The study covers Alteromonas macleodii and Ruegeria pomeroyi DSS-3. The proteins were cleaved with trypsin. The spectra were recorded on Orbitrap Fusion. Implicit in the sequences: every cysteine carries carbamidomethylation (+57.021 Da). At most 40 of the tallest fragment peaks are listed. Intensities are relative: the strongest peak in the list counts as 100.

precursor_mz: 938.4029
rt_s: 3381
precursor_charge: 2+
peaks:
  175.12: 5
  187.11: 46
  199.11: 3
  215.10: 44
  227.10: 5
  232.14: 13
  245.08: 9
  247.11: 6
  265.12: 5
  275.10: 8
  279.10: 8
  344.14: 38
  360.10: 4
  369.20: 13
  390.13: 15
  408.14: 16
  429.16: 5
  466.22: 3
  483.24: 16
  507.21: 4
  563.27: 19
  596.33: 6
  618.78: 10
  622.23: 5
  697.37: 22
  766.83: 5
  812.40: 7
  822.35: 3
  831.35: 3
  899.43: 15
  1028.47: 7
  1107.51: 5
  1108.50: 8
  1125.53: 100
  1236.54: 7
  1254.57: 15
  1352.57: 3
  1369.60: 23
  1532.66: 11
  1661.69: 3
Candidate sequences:
1. DVEYDEPESDTINHGR [0.99]
Mods: none; Explained intensity: 94%; Cleavages seen: 14 of 15; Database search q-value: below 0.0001; Measured neutral mass: 1874.791 Da
What each peak is: 1125.53 (y10), 187.11 (a2), 215.10 (b2), 344.14 (b3), 1369.60 (y12), 697.37 (y6), 563.27 (y10^2+), 408.14 (int EYD), 483.24 (y4), 899.43 (y8), 1254.57 (y11), 390.13 (int EYD-18), 369.20 (y3), 232.14 (y2), 1532.66 (y13), 618.78 (y11-18^2+), 245.08 (int DE), 1108.50 (y10-17), 279.10 (int YD), 1028.47 (y9), 812.40 (y7), 596.33 (y5), 227.10 (int EP), 175.12 (y1), 766.83 (y13^2+), 622.23 (b5), 1107.51 (y10-18), 429.16 (int PESD), 507.21 (b4), 199.11 (int EP-28), 466.22 (y4-17), 822.35 (y14-18^2+), 1352.57 (y12-17), 831.35 (y14^2+)